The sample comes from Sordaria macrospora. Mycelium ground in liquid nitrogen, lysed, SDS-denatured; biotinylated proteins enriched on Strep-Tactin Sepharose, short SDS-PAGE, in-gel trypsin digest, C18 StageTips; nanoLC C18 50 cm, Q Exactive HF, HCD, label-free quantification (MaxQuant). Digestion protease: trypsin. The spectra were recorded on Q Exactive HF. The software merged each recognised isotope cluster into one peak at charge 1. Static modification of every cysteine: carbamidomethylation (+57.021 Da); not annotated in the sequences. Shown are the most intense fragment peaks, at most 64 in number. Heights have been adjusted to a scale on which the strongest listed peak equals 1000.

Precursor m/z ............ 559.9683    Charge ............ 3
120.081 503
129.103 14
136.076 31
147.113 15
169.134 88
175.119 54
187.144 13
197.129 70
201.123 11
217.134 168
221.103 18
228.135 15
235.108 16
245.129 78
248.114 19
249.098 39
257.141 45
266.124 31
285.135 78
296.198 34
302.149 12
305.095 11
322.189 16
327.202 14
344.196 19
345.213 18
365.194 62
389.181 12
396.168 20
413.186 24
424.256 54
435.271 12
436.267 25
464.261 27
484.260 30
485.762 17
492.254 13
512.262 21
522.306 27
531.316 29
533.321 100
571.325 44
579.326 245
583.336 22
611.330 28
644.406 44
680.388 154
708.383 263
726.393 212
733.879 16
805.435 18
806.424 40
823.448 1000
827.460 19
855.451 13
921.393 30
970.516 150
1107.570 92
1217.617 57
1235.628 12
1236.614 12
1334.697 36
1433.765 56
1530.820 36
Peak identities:
* 175.119 = y1+ +R
* 322.189 = y2+ +F
* 435.271 = y3+ +L
* 522.306 = y4+ +S
* 579.326 = y5+ +G
* 726.393 = y6+ +F
* 823.448 = y7+ +P
* 970.516 = y8+ +F
* 485.762 = y8++
* 1107.570 = y9+ +H
* 1235.628 = y10+ +Q
* 1334.697 = y11+ +V
* 1433.765 = y12+ +V
* 1530.820 = y13+ +P
* 245.129 = b2+ +FP
* 344.196 = b3+ +V
* 571.325 = b5+ +VQ
* 708.383 = b6+ +H
* 855.451 = b7+ +F
* 805.435 = y7-H2O+
* 806.424 = y7-NH3+
* 1217.617 = y10-H2O+
* 217.134 = a2+
* 680.388 = a6+
* 827.460 = a7+
* 169.134 = internal PV-CO
* 197.129 = internal PV
* 201.123 = internal SL
* 228.135 = internal VQ
* 257.141 = internal HF-CO
* 266.124 = internal QH
* 285.135 = internal HF
* 296.198 = internal PVV
* 302.149 = internal PFG
* 327.202 = internal VVQ
* 365.194 = internal VQH
* 389.181 = internal PFGS
* 424.256 = internal PVVQ
* 464.261 = internal VVQH
* 512.262 = internal VQHF
* 120.081 = immonium F
ID: FPVVQHFPFGSLFR (secure, 99%)
Mods: none
Chemical formula: C84H116N20O17
Theoretical neutral mass: 1676.8827 Da
Precursor error: +0.2 ppm
Intensity explained: 87%
Backbone bonds with an ion: 13 of 13
Neutral mass: 1676.883 Da